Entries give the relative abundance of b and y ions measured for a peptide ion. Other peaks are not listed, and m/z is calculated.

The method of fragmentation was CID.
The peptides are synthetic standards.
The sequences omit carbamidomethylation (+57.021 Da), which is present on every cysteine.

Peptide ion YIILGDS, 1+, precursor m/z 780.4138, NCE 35
277.155	26	b2
278.098	1	y3
390.239	61	b3
391.182	45	y4
503.323	45	b4
504.266	46	y5
560.344	36	b5
675.371	100	b6

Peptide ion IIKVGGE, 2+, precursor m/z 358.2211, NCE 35
148.060	1	y1
227.175	28	b2
454.339	1	b4
489.267	100	y5
568.382	1	b6
602.351	15	y6

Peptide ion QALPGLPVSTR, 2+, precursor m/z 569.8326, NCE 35
200.103	7	b2
313.187	41	b3
363.199	3	y3
413.743	56	y8++
470.285	14	y9++
559.320	42	y5
580.345	4	b6
672.404	2	y6
729.425	3	y7
826.478	100	y8
939.562	6	y9